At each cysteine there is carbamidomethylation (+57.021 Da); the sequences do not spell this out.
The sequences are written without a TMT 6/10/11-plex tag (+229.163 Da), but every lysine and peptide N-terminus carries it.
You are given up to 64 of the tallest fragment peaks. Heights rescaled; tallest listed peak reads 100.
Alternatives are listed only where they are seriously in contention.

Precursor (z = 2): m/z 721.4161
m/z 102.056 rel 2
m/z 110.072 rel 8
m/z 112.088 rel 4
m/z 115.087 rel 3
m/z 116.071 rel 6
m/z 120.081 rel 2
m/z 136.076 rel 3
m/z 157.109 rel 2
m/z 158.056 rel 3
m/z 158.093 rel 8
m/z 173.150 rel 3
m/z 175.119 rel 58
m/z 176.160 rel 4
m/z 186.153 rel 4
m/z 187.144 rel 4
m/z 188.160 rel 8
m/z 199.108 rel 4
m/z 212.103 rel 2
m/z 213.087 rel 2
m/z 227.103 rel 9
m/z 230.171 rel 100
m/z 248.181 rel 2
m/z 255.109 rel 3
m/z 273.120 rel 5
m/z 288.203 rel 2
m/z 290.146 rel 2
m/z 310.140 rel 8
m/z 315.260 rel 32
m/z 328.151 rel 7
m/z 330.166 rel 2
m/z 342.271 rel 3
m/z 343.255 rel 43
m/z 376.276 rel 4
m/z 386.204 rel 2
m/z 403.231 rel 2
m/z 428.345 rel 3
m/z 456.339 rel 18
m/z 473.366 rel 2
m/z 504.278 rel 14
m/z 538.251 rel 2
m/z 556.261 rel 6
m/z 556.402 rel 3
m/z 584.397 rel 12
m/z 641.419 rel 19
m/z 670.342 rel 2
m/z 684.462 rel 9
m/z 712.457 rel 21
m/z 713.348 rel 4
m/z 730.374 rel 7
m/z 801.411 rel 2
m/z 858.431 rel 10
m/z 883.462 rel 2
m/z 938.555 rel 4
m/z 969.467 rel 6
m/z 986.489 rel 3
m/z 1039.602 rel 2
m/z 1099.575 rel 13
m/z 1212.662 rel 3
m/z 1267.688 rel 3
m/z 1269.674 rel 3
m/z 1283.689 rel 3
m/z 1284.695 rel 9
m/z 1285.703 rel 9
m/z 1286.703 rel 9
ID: ILQGAPETLDR (near certain)
Mods: only the fixed ones; Molecular formula: C60[13C]4H109N16[15N]O20; Mass error: +2.6 ppm; Bond coverage: 9 of 10; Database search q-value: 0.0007; Measured neutral mass: 1440.818 Da
Matched peaks:
m/z 102.056 rel 2 assignment imm(E)
m/z 110.072 rel 8 assignment ?
m/z 112.088 rel 4 assignment imm(R-NH3)
m/z 115.087 rel 3 assignment ?
m/z 116.071 rel 6 assignment ?
m/z 120.081 rel 2 assignment ?
m/z 136.076 rel 3 assignment ?
m/z 157.109 rel 2 assignment y1-H2O+
m/z 158.056 rel 3 assignment ?
m/z 158.093 rel 8 assignment y1-NH3+
m/z 173.150 rel 3 assignment ?
m/z 175.119 rel 58 assignment y1+
m/z 176.160 rel 4 assignment ?
m/z 186.153 rel 4 assignment ?
m/z 187.144 rel 4 assignment ?
m/z 188.160 rel 8 assignment ?
m/z 199.108 rel 4 assignment int PE-CO
m/z 212.103 rel 2 assignment ?
m/z 213.087 rel 2 assignment ?
m/z 227.103 rel 9 assignment int PE
m/z 230.171 rel 100 assignment whole tag
m/z 248.181 rel 2 assignment ?
m/z 255.109 rel 3 assignment ?
m/z 273.120 rel 5 assignment y2-NH3+
m/z 288.203 rel 2 assignment ?
m/z 290.146 rel 2 assignment y2+
m/z 310.140 rel 8 assignment int PET-H2O
m/z 315.260 rel 32 assignment a1+
m/z 328.151 rel 7 assignment int PET
m/z 330.166 rel 2 assignment int TLD
m/z 342.271 rel 3 assignment ?
m/z 343.255 rel 43 assignment b1+
m/z 376.276 rel 4 assignment ?
m/z 386.204 rel 2 assignment y3-NH3+
m/z 403.231 rel 2 assignment y3+
m/z 428.345 rel 3 assignment a2+
m/z 456.339 rel 18 assignment b2+
m/z 473.366 rel 2 assignment ?
m/z 504.278 rel 14 assignment y4+
m/z 538.251 rel 2 assignment ?
m/z 556.261 rel 6 assignment int PETLD
m/z 556.402 rel 3 assignment a3+
m/z 584.397 rel 12 assignment b3+
m/z 641.419 rel 19 assignment b4+
m/z 670.342 rel 2 assignment ?
m/z 684.462 rel 9 assignment a5+
m/z 712.457 rel 21 assignment b5+
m/z 713.348 rel 4 assignment y6-NH3+
m/z 730.374 rel 7 assignment y6+
m/z 801.411 rel 2 assignment y7+
m/z 858.431 rel 10 assignment y8+
m/z 883.462 rel 2 assignment ?
m/z 938.555 rel 4 assignment b7+
m/z 969.467 rel 6 assignment y9-NH3+
m/z 986.489 rel 3 assignment y9+
m/z 1039.602 rel 2 assignment b8+
m/z 1099.575 rel 13 assignment y10+
m/z 1212.662 rel 3 assignment ?
m/z 1267.688 rel 3 assignment ?
m/z 1269.674 rel 3 assignment ?
m/z 1283.689 rel 3 assignment ?
m/z 1284.695 rel 9 assignment ?
m/z 1285.703 rel 9 assignment ?
m/z 1286.703 rel 9 assignment ?

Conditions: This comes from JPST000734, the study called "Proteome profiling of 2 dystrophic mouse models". The sample was prepared from Mus musculus. Experimental condition: strain: C57BL/6 background; material: tibialis anterior muscle; health: mixed: healthy and Duchenne muscular dystrophy models; time: 80 weeks of age; multiplexed genotypes: wild type, mdx, mdx52 (3 mice each); fraction: IEF fraction 39. The proteins had been digested by trypsin. Instrument = Q Exactive; fragmentation = HCD.